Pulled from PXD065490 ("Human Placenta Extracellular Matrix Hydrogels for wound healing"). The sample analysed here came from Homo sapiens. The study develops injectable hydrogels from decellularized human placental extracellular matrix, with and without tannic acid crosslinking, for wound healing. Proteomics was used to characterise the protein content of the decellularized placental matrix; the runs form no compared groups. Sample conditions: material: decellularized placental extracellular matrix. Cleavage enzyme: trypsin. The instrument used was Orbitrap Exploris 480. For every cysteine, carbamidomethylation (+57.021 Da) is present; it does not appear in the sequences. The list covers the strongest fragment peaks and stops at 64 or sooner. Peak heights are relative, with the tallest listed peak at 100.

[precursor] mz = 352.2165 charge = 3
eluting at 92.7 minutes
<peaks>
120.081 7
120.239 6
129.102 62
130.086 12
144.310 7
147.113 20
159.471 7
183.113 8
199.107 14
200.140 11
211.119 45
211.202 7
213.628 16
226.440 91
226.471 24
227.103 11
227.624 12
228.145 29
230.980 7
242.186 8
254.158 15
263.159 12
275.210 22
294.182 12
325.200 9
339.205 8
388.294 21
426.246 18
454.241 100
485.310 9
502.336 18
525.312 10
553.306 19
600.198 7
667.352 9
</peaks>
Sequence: ARPEVNLKK
Posterior probability: 0.99
Precursor error: -1.7 ppm
Share of listed intensity explained: 65%
Bond coverage: 7 of 8
Protein match: Laminin subunit alpha-2 (LAMA2, P24043)
Organism: Homo sapiens
Assignments:
- y1-H2O, 129.102
- y1-NH3, 130.086
- y1, 147.113
- int PE-CO, 199.107
- b2-NH3, 211.119
- int PE, 227.103
- b4(2+), 227.624
- b2, 228.145
- int LK, 242.186
- y2, 275.210
- b3, 325.200
- y3, 388.294
- a4, 426.246
- b4, 454.241
- y4-NH3, 485.310
- y4, 502.336
- a5, 525.312
- b5, 553.306
- b6, 667.352